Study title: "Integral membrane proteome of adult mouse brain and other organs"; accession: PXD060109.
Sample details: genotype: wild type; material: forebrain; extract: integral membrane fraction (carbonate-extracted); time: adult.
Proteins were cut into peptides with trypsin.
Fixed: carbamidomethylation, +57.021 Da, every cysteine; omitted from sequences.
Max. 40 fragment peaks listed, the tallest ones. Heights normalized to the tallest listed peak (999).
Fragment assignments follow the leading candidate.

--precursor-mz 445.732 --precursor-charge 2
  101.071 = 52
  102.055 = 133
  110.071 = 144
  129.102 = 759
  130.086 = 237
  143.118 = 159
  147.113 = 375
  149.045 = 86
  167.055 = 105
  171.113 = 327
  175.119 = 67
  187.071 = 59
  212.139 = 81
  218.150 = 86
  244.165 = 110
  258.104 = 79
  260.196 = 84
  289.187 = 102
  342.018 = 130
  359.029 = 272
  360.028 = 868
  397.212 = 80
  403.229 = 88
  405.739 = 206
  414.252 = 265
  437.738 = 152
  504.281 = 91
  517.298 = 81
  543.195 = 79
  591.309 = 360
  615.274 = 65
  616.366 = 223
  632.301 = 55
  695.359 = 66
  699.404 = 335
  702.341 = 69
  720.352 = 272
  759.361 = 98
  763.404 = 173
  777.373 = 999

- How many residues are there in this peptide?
  Residue count: 9.

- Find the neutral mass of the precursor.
  Neutral mass = 2 × (m/z − 1.00728) = 889.449 Da.

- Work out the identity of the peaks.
  147.113 = y_1, 218.150 = y_2, 289.187 = y_3, 403.229 = y_4, 504.281 = y_5, 591.309 = y_6, 720.352 = y_7, 777.373 = y_8, 171.113 = b_2, 129.102 = y_1-H2O, 130.086 = y_1-NH3, 702.341 = y_7-H2O, 759.361 = y_8-H2O, 143.118 = a_2, 187.071 = GE internal, 102.055 = Imm-E

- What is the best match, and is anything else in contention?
  #1 LGESTNAAK (99%)